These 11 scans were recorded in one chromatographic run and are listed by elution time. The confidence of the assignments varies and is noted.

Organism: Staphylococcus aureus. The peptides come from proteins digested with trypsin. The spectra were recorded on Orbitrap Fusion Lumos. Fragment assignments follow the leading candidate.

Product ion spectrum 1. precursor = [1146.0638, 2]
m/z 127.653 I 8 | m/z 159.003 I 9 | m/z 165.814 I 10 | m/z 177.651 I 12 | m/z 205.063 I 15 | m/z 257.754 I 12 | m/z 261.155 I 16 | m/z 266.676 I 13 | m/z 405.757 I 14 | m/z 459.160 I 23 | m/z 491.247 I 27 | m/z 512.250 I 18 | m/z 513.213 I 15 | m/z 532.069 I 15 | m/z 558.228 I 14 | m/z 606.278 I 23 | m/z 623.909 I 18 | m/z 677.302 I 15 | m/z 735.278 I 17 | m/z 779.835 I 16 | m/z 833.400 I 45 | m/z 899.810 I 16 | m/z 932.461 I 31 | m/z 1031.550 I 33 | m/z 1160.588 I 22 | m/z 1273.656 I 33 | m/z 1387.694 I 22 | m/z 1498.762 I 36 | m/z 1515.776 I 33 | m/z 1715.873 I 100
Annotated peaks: 261.155 [y2 +NK], 491.247 [y4 +TE], 606.278 [y5 +D], 833.400 [y7 +QV], 932.461 [y8 +V], 1031.550 [y9 +V], 1160.588 [y10 +E], 1273.656 [y11 +L], 1387.694 [y12 +N], 1515.776 [y13 +Q], 1715.873 [y15 +TV], 205.063 [b2 +M(ox)G], 677.302 [b7], 1498.762 [y13-17], 459.160 [b5-18], 512.250 [b6-64], 558.228 [b6-18]
Suggested sequence: M(ox)GGNTVTVQNLEVVQVDTENK
Estimated confidence: confident, 99%
PTMs: oxidation on M1
Chemical formula: C94H159N27O37S
Source protein: Large ribosomal subunit protein uL3 (rplC, P60448)
Taxon: Staphylococcus aureus

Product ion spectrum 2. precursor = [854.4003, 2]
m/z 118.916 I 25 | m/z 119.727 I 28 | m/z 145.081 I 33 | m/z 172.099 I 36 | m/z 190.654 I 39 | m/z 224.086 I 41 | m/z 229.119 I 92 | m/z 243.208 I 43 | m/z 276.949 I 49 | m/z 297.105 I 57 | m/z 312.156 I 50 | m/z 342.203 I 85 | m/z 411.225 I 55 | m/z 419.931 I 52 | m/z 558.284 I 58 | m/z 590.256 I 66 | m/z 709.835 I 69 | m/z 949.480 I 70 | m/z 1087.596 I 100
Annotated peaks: no ion series assigned
Suggested sequence: none found

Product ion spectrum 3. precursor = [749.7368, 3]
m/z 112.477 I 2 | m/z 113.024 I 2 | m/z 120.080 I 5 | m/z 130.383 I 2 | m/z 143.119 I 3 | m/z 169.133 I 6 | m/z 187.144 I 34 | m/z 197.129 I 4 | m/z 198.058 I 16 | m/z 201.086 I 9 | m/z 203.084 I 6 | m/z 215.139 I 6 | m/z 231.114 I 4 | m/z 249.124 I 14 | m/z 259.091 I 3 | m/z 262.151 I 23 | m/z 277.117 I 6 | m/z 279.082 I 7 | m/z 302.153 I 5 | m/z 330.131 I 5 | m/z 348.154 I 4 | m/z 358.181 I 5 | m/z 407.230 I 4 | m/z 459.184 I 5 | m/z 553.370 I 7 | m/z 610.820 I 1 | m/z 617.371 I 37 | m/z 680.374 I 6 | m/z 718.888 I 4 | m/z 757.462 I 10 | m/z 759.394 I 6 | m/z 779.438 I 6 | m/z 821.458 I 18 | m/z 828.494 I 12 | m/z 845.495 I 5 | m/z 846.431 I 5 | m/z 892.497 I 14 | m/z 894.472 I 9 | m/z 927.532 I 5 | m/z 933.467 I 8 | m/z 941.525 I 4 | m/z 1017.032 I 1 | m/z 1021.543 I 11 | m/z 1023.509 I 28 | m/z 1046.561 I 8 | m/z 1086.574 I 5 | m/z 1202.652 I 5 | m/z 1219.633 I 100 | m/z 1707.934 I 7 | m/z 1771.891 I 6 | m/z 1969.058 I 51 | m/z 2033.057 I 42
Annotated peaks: no ion series assigned
Suggested sequence: no confident match

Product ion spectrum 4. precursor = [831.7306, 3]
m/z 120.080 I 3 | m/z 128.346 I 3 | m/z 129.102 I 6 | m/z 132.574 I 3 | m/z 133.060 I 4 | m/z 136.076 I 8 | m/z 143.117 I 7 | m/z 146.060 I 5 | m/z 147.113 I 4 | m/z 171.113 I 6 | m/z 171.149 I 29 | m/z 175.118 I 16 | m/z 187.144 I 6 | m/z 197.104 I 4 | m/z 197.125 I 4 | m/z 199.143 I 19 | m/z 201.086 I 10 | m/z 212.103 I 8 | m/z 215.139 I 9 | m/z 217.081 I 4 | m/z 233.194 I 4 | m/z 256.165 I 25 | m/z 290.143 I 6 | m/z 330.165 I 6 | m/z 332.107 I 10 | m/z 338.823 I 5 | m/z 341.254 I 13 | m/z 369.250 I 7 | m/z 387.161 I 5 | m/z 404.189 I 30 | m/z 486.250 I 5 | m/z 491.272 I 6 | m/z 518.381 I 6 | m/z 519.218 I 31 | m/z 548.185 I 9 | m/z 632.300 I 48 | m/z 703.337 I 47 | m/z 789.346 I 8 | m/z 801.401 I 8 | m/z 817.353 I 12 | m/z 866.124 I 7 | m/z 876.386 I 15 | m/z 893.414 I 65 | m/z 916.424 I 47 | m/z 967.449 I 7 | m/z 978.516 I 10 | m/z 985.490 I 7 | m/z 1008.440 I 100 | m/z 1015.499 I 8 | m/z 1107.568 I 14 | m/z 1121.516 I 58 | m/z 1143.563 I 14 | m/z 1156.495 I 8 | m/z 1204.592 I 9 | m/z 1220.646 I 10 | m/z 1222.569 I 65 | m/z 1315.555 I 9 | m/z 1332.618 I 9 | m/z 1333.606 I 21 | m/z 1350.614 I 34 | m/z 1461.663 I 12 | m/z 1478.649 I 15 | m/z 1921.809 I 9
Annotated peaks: no ion series assigned
Suggested sequence: no confident match

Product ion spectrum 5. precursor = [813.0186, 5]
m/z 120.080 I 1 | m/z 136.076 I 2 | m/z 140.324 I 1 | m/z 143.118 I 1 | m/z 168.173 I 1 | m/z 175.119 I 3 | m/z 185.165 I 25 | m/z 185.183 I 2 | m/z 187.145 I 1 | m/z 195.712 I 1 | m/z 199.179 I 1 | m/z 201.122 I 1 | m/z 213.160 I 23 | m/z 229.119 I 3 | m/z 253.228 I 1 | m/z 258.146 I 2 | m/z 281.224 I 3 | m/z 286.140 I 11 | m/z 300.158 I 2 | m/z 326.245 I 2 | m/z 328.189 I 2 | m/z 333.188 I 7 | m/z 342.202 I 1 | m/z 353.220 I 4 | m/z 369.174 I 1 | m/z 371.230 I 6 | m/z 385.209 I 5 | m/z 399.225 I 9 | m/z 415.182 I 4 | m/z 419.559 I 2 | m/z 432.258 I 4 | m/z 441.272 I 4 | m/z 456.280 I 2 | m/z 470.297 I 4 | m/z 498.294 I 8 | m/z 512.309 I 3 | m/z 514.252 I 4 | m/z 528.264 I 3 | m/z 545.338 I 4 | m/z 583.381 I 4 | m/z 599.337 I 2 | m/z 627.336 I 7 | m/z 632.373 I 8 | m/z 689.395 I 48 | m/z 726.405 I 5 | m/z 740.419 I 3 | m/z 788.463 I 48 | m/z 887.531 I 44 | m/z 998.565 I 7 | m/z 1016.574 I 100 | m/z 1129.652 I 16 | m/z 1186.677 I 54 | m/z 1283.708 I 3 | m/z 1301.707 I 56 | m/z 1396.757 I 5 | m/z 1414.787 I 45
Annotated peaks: no ion series assigned
Suggested sequence: no peptide assigned
Some peaks fit a peptide that may have been co-isolated: LVLDGIEVVGSLVGTR [z=2] - 175.119 [y1], 213.160 [b2], 326.245 [b3], 333.188 [y3], 432.258 [y4], 441.272 [b4], 498.294 [b5], 545.338 [y5], 632.373 [y6], 689.395 [y7], 740.419 [b7], 788.463 [y8], 887.531 [y9], 1016.574 [y10], 1129.652 [y11], 1186.677 [y12], 1301.707 [y13], 1414.787 [y14]

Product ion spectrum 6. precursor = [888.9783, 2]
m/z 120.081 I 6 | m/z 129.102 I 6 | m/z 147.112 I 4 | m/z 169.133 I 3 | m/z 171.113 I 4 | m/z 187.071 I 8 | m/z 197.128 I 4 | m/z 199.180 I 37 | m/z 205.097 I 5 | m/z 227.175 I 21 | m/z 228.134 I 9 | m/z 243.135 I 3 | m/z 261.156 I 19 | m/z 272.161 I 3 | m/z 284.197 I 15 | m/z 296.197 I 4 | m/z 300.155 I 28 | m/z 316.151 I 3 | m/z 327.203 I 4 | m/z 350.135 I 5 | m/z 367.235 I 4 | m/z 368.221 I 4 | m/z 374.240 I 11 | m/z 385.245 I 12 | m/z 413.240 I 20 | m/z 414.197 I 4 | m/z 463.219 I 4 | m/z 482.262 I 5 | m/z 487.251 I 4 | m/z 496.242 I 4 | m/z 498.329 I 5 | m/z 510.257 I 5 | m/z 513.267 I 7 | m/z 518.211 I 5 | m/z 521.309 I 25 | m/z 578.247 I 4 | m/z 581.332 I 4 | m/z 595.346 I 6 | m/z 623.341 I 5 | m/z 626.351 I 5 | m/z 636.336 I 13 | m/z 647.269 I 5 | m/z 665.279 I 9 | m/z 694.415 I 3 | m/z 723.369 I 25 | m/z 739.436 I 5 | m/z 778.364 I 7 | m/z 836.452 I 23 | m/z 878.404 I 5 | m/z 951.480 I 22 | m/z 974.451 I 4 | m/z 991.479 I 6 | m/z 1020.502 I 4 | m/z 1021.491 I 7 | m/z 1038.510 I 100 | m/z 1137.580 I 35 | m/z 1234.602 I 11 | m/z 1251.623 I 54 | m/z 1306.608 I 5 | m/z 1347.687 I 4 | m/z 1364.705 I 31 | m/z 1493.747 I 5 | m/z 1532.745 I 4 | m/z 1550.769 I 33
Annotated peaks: no ion series assigned
Suggested sequence: no peptide assigned

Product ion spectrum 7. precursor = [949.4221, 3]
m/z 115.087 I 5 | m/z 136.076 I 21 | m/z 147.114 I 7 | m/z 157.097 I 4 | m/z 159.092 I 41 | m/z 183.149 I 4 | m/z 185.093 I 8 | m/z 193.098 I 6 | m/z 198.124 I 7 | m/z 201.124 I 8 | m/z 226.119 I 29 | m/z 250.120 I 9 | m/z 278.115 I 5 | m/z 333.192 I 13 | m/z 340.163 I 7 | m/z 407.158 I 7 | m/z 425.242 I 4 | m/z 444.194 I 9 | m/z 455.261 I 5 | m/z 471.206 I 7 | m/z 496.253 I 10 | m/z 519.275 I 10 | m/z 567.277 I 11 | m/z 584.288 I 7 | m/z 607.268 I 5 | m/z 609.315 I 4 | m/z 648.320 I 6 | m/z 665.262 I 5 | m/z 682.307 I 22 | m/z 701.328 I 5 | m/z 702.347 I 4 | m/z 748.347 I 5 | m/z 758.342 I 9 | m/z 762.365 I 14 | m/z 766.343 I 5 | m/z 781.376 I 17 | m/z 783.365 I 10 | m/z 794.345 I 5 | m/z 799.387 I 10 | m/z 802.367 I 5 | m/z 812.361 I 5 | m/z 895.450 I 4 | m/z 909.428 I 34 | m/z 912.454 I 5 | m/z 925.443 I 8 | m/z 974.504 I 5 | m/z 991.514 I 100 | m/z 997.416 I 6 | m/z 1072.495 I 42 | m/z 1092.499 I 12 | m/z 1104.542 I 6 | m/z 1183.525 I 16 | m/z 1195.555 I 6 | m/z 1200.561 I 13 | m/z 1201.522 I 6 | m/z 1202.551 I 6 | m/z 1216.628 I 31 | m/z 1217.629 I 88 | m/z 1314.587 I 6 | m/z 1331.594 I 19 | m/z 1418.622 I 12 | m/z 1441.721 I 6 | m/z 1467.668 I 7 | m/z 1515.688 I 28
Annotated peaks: 147.114 [y1 +K], 333.192 [y2 +W], 519.275 [y3 +W], 648.320 [y4 +E], 762.365 [y5 +N], 909.428 [y6 +F], 1072.495 [y7 +Y], 1200.561 [y8 +Q], 1418.622 [y10 +SM], 758.342 [y11^2 +P], 812.361 [b7], 925.443 [b8 +I], 1202.551 [b10 +NY], 1331.594 [b11 +E], 1515.688 [b13 +PS], 1183.525 [y8-17], 1314.587 [y9-17], 794.345 [b7-18], 193.098 [a2], 407.158 [int NYE], 444.194 [int PSMQ], 136.076 [imm. Y], 159.092 [imm. W]
Suggested sequence: GYTTEM(ox)LINYEPSMQYFNEWWK
Estimated confidence: confident, 99%
PTMs: oxidation on M6
Chemical formula: C132H180N28O39S2
Source protein: Glucose-6-phosphate isomerase (pgi, P64194)
Taxon: Staphylococcus aureus
Another precursor seems to contribute: EVPQNMLSQLADGGWPQPIVDAYGEK [z=3] - 682.307 [y6], 781.376 [y7], 991.514 [y9], 1216.628 [y11]

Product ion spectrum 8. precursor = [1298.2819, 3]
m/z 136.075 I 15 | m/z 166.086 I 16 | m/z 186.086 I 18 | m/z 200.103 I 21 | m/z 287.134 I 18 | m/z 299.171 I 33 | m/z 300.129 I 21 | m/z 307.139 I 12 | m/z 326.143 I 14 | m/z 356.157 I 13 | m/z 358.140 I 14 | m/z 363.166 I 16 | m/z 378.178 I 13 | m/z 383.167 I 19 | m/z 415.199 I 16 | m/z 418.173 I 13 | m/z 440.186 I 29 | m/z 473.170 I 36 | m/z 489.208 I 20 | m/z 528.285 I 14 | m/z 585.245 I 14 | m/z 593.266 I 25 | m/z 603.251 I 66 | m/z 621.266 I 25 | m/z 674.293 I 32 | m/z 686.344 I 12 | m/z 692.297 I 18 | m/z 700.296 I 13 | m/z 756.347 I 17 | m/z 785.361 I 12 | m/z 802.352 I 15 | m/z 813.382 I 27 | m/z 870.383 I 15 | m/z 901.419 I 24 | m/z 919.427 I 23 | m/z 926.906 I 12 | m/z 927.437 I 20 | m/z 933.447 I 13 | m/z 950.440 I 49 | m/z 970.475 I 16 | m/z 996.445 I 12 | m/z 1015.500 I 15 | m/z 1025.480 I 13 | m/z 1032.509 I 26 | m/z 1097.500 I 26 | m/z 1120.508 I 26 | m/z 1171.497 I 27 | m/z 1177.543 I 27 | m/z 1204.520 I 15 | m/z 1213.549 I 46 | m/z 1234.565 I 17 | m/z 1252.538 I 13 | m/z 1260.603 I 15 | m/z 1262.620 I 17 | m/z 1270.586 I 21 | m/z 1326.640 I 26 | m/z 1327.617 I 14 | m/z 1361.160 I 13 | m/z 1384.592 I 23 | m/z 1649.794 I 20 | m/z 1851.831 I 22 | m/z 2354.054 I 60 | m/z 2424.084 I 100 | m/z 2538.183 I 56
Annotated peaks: no ion series assigned
Suggested sequence: no confident match

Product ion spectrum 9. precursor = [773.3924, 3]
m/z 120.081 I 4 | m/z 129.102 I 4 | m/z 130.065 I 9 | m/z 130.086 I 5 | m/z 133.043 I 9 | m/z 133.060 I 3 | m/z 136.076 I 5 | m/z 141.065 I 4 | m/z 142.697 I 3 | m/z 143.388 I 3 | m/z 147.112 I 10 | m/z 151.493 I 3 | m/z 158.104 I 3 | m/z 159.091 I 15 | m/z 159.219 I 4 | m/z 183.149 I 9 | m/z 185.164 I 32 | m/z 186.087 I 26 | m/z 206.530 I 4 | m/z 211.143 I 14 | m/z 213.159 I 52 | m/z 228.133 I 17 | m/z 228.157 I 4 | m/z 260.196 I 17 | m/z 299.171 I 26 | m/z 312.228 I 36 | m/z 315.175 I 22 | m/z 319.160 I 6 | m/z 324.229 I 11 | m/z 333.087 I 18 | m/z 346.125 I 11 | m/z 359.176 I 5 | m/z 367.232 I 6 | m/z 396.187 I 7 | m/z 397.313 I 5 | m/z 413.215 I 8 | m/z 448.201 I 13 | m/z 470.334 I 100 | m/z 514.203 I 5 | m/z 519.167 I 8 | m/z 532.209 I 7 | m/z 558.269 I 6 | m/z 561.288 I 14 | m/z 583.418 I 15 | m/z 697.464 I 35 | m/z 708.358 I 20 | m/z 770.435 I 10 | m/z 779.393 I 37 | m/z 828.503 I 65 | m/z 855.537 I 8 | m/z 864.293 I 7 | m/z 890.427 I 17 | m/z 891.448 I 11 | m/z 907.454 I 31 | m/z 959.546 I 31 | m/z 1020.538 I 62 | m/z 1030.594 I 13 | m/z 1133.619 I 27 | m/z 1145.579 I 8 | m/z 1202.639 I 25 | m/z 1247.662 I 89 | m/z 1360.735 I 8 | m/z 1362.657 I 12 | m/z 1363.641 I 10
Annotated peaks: 147.112 [y1 +K], 260.196 [y2 +L], 470.334 [y4 +PI], 583.418 [y5 +L], 697.464 [y6 +N], 828.503 [y7 +M], 959.546 [y8 +M], 1030.594 [y9 +A], 1202.639 [y11 +GD], 1362.657 [y12 +C(cam)], 213.159 [b2 +VL], 312.228 [b3 +V], 770.435 [b7], 129.102 [y1-18], 130.086 [y1-17], 185.164 [a2], 183.149 [int LP-28], 211.143 [int LP], 228.133 [int NL], 324.229 [int LPI], 333.087 [int C(cam)GD], 346.125 [int TED], 359.176 [int MNL], 519.167 [int DWC(cam)G], 133.043 [imm. C(cam)], 159.091 [imm. W]
Suggested sequence: VLVITEDWC(cam)GDAMMNLPILK
Estimated confidence: confident, 99%
PTMs: carbamidomethylation on C9
Chemical formula: C103H168N24O30S3
Another precursor seems to contribute: NAINLLQAFLEGDK [z=2] - 186.087 [b2], 299.171 [b3], 319.160 [y3], 413.215 [b4], 448.201 [y4], 561.288 [y5], 708.358 [y6], 779.393 [y7], 907.454 [y8], 1020.538 [y9], 1133.619 [y10], 1247.662 [y11]

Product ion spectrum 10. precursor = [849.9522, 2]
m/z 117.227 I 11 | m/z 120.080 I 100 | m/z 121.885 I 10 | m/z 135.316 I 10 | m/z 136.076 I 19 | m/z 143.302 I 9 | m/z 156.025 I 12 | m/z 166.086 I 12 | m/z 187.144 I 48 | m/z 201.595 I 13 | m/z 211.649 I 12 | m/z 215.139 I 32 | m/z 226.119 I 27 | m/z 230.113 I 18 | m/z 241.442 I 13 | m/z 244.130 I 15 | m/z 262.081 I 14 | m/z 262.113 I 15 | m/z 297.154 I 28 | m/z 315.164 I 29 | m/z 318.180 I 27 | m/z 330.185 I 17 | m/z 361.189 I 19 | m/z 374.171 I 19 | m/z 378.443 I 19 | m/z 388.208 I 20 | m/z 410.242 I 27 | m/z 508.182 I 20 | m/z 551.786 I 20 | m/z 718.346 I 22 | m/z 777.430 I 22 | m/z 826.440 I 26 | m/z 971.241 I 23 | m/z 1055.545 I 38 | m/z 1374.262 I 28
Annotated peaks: no ion series assigned
Suggested sequence: no reliable match

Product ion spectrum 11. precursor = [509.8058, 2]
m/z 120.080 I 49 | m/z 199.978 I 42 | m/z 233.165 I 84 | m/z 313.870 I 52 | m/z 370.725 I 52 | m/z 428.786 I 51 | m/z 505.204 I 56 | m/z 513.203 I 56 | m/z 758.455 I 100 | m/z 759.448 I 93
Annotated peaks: no ion series assigned
Suggested sequence: unknown